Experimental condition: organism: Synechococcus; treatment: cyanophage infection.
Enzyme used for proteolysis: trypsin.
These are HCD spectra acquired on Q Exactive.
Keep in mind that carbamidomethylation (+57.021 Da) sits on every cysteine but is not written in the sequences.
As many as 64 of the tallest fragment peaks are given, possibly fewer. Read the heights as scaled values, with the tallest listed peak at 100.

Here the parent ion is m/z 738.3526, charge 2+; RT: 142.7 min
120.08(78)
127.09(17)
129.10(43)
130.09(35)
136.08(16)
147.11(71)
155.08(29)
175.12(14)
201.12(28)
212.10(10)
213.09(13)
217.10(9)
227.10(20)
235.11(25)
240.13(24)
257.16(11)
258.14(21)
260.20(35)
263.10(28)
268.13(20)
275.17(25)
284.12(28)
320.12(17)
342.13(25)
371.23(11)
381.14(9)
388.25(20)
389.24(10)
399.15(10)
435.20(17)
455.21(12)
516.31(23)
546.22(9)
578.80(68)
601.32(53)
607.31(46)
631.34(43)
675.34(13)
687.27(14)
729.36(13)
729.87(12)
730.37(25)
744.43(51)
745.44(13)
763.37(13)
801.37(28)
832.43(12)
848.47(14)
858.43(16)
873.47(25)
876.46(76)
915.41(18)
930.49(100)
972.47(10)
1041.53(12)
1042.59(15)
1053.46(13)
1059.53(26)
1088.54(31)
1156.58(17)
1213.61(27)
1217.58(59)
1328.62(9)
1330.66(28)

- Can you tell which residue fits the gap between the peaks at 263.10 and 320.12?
  Between the peaks lies a gap of 57.02, matching glycine (G), for which the residue mass is 57.02.

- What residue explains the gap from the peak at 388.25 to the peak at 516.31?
  Difference 128.06, in line with glutamine (Q) (residue mass 128.06).

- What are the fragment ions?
  y1 +K 147.11; y2 +Q 275.17; y3 +L 388.25; y4 +Q 516.31; y5 +D 631.34; y6 +L 744.43; y7 +E 873.47; y8 +G 930.49; y9 +E 1059.53; y10 +P 1156.58; y10^2 578.80; y11 +G 1213.61; y11^2 607.31; y12 +D 1328.62; b2 +FD 263.10; b3 +G 320.12; b5 +PE 546.22; y1-H2O 129.10; y1-NH3 130.09; y2-H2O 257.16; y2-NH3 258.14; y3-NH3 371.23; y9-H2O 1041.53; a2 235.11; int GP-CO 127.09; int GP 155.08; int PE 227.10; int GPE 284.12; int DGPE 399.15; Imm-F 120.08

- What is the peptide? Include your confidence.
  FDGPEGELDQLQK - 99%
Probably co-isolated: RYDLNTLPDELK, 2+, precursor 738.89. Ions: y2 260.20; y3 389.24; b3 435.20; y5 601.32; b6 763.37; b7 876.46; b9 1088.54; b10 1217.58; b11 1330.66